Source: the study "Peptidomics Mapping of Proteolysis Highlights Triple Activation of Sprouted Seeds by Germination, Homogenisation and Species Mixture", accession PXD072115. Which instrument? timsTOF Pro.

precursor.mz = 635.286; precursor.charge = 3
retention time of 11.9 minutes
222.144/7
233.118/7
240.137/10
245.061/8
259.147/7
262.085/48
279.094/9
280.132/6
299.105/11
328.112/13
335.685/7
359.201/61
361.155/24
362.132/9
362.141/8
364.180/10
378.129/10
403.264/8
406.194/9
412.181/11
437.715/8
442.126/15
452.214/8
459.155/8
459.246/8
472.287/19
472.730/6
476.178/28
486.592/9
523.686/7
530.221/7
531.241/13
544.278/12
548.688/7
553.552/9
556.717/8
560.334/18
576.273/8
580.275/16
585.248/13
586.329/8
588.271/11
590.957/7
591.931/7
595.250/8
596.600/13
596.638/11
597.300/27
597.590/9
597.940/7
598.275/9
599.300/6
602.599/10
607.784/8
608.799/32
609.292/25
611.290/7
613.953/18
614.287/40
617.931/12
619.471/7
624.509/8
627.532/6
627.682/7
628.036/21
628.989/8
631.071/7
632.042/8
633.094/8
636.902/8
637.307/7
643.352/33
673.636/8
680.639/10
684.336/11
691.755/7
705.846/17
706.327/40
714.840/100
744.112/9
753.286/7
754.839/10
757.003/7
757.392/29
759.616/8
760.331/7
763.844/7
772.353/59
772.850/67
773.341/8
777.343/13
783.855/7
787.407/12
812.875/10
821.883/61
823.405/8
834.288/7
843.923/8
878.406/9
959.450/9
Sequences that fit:
#1 NM(+15.99)VDPDEKDSNGNLPSR: 99%
Modifications: oxidation on M2; Chemical formula: C75H122N24O32S; Share of listed intensity explained: 49%; Backbone bonds with an ion: 11 of 16; Measured neutral mass: 1902.836 Da; Peptide ends: one end was not made by the enzyme
Labelled peaks:
  714.840 y13++
  772.850 y14++ isotope
  359.201 y3
  821.883 y15++
  772.353 y14++
  262.085 b2
  706.327 y13-NH3++
  643.352 y6
  608.799 y11++
  757.392 y7
  476.178 b4
  361.155 b3
  472.287 y4
  613.953 precursor-CH4SO+++
  328.112 int. DPD
  585.248 int. PDEKD
  544.278 y10++
  412.181 b4-CH4SO
  812.875 y15-H2O++
  959.450 y9
  245.061 b2-NH3
  459.155 b4-NH3
  586.329 y5
  763.844 y14-NH3++